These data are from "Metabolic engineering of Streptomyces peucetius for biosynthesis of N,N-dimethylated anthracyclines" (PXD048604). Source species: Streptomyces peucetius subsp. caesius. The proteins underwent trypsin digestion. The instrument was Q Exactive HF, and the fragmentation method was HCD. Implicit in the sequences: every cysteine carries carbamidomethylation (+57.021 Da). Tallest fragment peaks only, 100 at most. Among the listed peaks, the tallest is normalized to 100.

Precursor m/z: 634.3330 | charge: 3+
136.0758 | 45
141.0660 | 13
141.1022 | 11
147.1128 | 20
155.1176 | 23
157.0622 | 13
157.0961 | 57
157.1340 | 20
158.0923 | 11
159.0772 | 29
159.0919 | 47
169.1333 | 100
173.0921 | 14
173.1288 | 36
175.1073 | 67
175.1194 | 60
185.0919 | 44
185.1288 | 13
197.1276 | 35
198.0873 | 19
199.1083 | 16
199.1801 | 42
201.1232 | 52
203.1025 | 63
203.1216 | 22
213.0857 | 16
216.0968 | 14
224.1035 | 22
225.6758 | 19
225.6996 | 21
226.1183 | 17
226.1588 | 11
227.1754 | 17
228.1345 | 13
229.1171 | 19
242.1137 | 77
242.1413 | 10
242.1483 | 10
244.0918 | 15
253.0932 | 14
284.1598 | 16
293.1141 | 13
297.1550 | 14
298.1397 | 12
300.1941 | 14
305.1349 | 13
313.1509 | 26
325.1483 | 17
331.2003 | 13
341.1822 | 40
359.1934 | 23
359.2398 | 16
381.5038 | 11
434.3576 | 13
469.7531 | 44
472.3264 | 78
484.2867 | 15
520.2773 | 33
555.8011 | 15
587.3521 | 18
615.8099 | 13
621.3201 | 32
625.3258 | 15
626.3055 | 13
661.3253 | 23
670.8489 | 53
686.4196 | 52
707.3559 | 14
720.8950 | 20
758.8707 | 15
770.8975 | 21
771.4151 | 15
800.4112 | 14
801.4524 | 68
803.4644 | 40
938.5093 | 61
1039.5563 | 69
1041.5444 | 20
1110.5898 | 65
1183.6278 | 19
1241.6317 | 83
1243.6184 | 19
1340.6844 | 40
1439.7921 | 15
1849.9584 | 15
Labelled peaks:
175.1194 y1 +R
359.2398 y3 +AL
472.3264 y4 +L
587.3521 y5 +D
686.4196 y6 +V
801.4524 y7 +D
938.5093 y8 +H
469.7531 y8++
1039.5563 y9 +T
520.2773 y9++
1110.5898 y10 +A
555.8011 y10++
1241.6317 y11 +M
621.3201 y11++
1340.6844 y12 +V
670.8489 y12++
1439.7921 y13 +V
770.8975 y14++ +T
203.1025 b2 +TT
158.0923 y1-NH3
185.0919 b2-H2O
242.1137 b3-H2O
175.1073 a2
141.0660 internal TG-H2O
157.1340 internal LA-CO
159.0772 internal TG
173.0921 internal AT
173.1288 internal TV-CO
185.1288 internal LA
201.1232 internal TV
229.1171 internal DL
253.0932 internal HD
300.1941 internal TVV
359.1934 internal GTTV
Proposed peptide: TTGTTVVMATHDVDLALR
P(correct): 99%
Modified residues: none
Share of listed intensity explained: 55%
Cleavages seen: 14 of 17